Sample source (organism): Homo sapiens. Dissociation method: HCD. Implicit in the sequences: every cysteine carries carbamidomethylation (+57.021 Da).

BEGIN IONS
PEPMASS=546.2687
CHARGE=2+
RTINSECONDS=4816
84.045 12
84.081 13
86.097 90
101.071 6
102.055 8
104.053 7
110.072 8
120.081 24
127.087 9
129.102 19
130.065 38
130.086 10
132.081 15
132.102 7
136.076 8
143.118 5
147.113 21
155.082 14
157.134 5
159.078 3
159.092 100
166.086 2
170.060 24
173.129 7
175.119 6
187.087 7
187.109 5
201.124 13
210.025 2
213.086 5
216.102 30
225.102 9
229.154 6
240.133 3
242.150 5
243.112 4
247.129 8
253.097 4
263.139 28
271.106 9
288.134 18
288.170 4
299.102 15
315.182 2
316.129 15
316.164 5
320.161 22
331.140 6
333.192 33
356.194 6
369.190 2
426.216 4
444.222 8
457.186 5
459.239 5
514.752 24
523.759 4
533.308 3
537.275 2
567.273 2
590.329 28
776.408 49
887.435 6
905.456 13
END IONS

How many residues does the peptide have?
The peptide has 8 residues.

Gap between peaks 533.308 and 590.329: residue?
Here the gap is 57.021, a match for glycine (G) with its residue mass of 57.021.

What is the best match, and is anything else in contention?
1. WEWGSIWK [very strong, 99%]

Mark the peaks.
84.045: imm E-H2O, 84.081: imm K-NH3, 86.097: imm L/I, 102.055: imm E, 129.102: y1-H2O+, 130.086: y1-NH3+, 147.113: y1+, 159.092: imm W, 173.129: internal SI-CO, 201.124: internal SI, 288.134: a2+, 315.182: y2-H2O+, 316.129: b2+, 316.164: y2-NH3+, 331.140: internal WGS, 333.192: y2+, 444.222: y7-H2O++, 533.308: y4+, 590.329: y5+, 776.408: y6+, 887.435: y7-H2O+, 905.456: y7+

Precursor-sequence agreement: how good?
m/z calculated: 546.2691. Resulting error: -0.7 ppm.

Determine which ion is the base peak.
m/z: 159.092 | Ion: imm W | Description: the immonium ion of tryptophan

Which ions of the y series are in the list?
y1, y2, y4, y5, y6 and y7.